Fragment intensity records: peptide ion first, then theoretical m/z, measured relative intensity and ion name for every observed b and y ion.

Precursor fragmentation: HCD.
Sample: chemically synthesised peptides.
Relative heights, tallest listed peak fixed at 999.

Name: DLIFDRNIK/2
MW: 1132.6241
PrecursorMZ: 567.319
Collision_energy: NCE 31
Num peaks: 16
147.113 200 y1+
229.118 629 b2+
260.197 30 y2+
342.202 150 b3+
374.240 20 y3+
396.722 140 y6++
453.264 519 y7++
509.806 260 y8++
530.341 190 y4+
604.298 10 b5+
645.368 210 y5+
760.399 40 b6+
792.436 999 y6+
874.442 190 b7+
905.520 470 y7+
987.526 110 b8+

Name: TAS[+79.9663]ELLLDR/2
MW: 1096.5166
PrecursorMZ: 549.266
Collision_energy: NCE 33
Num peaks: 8
173.092 360 b2+
175.119 460 y1+
290.146 190 y2+
403.230 539 y3+
516.314 999 y4+
629.398 649 y5+
758.441 270 y6+
925.439 200 y7+

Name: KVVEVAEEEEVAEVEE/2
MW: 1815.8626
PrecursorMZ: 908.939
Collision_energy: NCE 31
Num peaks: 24
148.060 160 y1+
228.171 40 b2+
277.103 373 y2+
327.239 107 b3+
376.171 213 y3+
456.282 146 b4+
505.214 80 y4+
507.261 53 b9++
555.350 333 b5+
571.782 426 b10++
576.251 40 y5+
621.317 360 b11++
626.387 173 b6+
656.835 240 b12++
721.357 93 b13++
755.430 240 b7+
835.412 80 b15++
884.472 213 b8+
1013.515 253 b9+
1142.558 999 b10+
1241.626 559 b11+
1312.663 320 b12+
1441.706 426 b13+
1540.774 107 b14+

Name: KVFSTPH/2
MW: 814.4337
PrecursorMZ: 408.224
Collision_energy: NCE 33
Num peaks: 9
156.077 350 y1+
228.171 50 b2+
253.130 999 y2+
354.177 80 y3+
375.239 20 b3+
441.209 100 y4+
563.319 50 b5+
588.278 420 y5+
687.346 190 y6+

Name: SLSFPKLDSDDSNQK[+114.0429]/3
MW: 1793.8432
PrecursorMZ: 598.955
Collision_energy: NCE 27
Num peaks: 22
201.123 460 b2+
261.156 300 y1+
288.155 90 b3+
389.214 110 y2+
503.257 60 y3+
590.289 90 y4+
632.294 20 y10++
680.821 859 y11++
705.316 60 y5+
754.355 150 y12++
797.871 999 y13++
820.343 30 y6+
854.413 20 y14++
888.483 30 b8+
907.375 50 y7+
975.515 10 b9+
1022.402 60 y8+
1090.542 10 b10+
1135.486 50 y9+
1205.568 20 b11+
1263.581 20 y10+
1360.634 50 y11+

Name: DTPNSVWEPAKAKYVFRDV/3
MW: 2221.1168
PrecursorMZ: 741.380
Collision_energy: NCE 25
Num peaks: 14
217.082 250 b2+
515.210 50 b5+
614.278 100 b6+
635.351 50 y5+
647.369 350 y11++
711.891 200 y12++
712.862 100 b13++
798.414 150 y6+
804.930 999 y13++
854.464 300 y14++
897.981 400 y15++
955.002 350 y16++
995.513 100 b17++
1003.528 999 y17++

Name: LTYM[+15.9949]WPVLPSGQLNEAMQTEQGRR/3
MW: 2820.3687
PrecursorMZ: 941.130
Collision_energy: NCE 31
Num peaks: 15
175.119 60 y1+
215.139 30 b2+
378.202 50 b3+
516.300 30 y4+
525.238 80 b4+
711.317 20 b5+
809.392 10 y14++
852.908 20 y15++
901.434 420 y16++
957.976 90 y17++
1007.510 100 y18++
1056.037 999 y19++
1076.527 20 y9+
1149.076 180 y20++
1222.594 20 y21++

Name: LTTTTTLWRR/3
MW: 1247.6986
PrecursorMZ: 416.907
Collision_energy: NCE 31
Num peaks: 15
175.119 140 y1+
215.139 90 b2+
315.695 20 y4++
366.219 40 y5++
416.743 120 y6++
467.267 210 y7++
517.299 30 y3+
517.791 999 y8++
518.282 539 b5+
537.801 30 b9++
568.315 829 y9++
630.383 10 y4+
731.431 30 y5+
832.479 40 y6+
933.526 20 y7+

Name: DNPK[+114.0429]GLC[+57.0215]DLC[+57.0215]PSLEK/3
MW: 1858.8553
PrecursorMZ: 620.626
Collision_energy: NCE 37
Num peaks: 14
147.113 410 y1+
230.077 350 b2+
276.155 210 y2+
287.166 40 y5++
389.239 210 y3+
476.271 310 y4+
573.324 999 y5+
733.355 370 y6+
739.373 60 b6+
815.900 70 y13++
846.439 120 y7+
961.466 170 y8+
1121.497 50 y9+
1291.602 90 y11+

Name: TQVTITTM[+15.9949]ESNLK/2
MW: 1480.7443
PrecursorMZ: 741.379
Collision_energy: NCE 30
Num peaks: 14
147.113 30 y1+
230.114 999 b2+
260.197 20 y2+
329.182 210 b3+
374.240 30 y3+
430.230 80 b4+
461.272 70 y4+
590.314 50 y5+
737.350 50 y6+
838.398 130 y7+
939.445 350 y8+
1052.529 170 y9+
1153.577 340 y10+
1252.645 250 y11+

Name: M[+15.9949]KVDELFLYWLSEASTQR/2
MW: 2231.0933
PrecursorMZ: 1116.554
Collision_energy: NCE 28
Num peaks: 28
175.119 100 y1+
276.138 280 b2+
303.178 50 y2+
375.206 400 b3+
404.225 110 y3+
490.233 210 b4+
491.257 230 y4+
562.294 270 y5+
619.276 200 b5+
691.337 180 y6+
732.360 380 b6+
778.369 649 y7+
879.428 350 b7+
891.453 500 y8+
992.512 500 b8+
1043.036 20 y17++
1077.532 999 y9+
1155.575 400 b9+
1240.596 869 y10+
1341.655 130 b10+
1353.680 470 y11+
1454.739 120 b11+
1500.748 360 y12+
1541.771 20 b12+
1613.832 110 y13+
1742.875 40 y14+
1857.902 60 y15+
1956.970 20 y16+

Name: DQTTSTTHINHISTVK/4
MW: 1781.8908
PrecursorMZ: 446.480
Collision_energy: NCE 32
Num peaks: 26
147.113 698 y1+
244.093 630 b2+
246.181 301 y2+
274.176 55 y5++
342.706 96 y6++
345.140 41 b3+
347.229 192 y3+
350.201 68 y9+++
383.884 68 y10+++
399.727 96 y7++
417.567 123 y11+++
434.261 999 y4+
446.577 315 y12+++
456.269 150 y8++
480.260 110 y13+++
524.799 547 y9++
547.345 301 y5+
575.322 493 y10++
625.846 370 y11++
669.362 876 y12++
684.404 123 y6+
719.886 219 y13++
798.447 287 y7+
911.531 178 y8+
1048.590 55 y9+
1149.637 27 y10+

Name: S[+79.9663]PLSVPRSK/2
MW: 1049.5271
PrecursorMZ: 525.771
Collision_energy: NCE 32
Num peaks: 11
147.113 40 y1+
234.145 10 y2+
265.058 20 b2+
378.142 90 b3+
393.745 40 y7++
442.272 160 y8++
487.299 280 y4+
586.367 120 y5+
673.399 999 y6+
786.483 160 y7+
883.536 20 y8+

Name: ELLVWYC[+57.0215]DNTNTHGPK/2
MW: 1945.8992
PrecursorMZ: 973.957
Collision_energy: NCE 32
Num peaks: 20
147.113 40 y1+
243.134 999 b2+
244.166 70 y2+
301.187 200 y3+
356.218 669 b3+
438.246 220 y4+
455.286 160 b4+
539.294 60 y5+
572.246 70 y10++
641.366 60 b5+
653.337 100 y6+
653.778 80 y11++
746.817 80 y12++
754.384 70 y7+
868.427 240 y8+
983.454 170 y9+
1143.485 509 y10+
1306.548 549 y11+
1492.627 609 y12+
1591.696 90 y13+